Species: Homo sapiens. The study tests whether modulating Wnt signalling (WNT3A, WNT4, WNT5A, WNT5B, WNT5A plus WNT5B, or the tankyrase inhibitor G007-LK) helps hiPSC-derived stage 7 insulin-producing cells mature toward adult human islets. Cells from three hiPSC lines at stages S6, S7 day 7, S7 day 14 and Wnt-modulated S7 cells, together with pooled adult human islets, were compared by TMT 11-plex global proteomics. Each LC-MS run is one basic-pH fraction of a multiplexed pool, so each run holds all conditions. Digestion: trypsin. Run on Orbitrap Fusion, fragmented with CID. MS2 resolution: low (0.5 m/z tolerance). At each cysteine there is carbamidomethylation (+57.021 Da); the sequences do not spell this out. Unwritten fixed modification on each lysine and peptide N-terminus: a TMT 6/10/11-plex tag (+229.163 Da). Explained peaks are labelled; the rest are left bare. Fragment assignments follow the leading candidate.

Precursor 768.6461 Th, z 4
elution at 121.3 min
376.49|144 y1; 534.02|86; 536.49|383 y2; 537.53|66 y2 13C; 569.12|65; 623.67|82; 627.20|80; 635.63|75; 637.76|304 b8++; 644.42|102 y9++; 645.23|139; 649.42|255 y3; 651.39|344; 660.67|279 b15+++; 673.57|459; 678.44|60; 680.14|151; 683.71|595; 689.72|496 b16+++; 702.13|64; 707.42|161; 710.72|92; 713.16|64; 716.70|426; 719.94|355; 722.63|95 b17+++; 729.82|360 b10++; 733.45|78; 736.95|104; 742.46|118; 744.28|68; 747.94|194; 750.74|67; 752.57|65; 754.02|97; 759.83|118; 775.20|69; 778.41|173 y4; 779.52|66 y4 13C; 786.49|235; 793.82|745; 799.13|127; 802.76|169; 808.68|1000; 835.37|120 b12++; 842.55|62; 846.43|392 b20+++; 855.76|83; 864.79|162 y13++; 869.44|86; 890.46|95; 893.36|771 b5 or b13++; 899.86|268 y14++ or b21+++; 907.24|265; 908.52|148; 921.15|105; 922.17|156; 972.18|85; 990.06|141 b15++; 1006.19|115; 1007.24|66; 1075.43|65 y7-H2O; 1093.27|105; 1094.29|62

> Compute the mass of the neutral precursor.
3070.555 Da; that is (m/z − 1.00728) times 4.

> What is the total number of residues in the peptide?
22 amino acid residues.

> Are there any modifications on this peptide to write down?
Negative.

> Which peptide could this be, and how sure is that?
RCEAFGWHAIIVDGHSVEELCK - near certain

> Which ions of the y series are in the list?
y1, y2, y3, y4, y9 and y13.

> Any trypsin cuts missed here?
1 missed: after R1.

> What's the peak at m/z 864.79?
The ion y13++ accounts for m/z 864.79: the last 13 residues (IIVDGHSVEELCK), charge 2+.